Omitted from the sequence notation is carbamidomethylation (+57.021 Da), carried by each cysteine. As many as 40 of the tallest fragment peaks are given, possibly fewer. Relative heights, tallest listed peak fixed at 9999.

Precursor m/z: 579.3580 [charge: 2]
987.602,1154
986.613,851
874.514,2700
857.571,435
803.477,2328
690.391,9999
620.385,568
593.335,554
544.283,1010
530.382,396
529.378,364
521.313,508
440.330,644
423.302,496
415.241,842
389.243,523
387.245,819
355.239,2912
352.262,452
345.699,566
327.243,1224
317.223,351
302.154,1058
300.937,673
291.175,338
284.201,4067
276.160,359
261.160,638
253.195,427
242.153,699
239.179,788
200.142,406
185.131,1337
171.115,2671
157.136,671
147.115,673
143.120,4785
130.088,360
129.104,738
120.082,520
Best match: GLLALPGFIEK, almost certain, 99%
Formula: C56H92N12O14
Calculated monoisotopic mass: 1156.6856 Da
Error: +13.7 ppm
Share of listed intensity explained: 81%
Bonds covered: 8 of 10
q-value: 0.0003
Order taken from the database: G1-L2, G7-F8
Assigned peaks: 690.39 [y6] | 143.12 [a2] | 284.20 [b3] | 355.24 [b4] | 874.51 [y8] | 171.12 [b2] | 803.48 [y7] | 185.13 [internal LA] | 327.24 [a4] | 987.60 [y9] | 302.15 [internal PGF] | 544.28 [internal PGFIE] | 415.24 [internal LPGF] | 129.10 [y1-H2O] | 147.12 [y1] | 157.14 [internal LA-CO] | 345.70 [y6(2+)] | 593.34 [y5] | 389.24 [y3] | 120.08 [immonium F] | 130.09 [y1-NH3] | 276.16 [y2]

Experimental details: The proteins underwent trypsin digestion. Instrument = Q Exactive HF-X; fragmentation = HCD.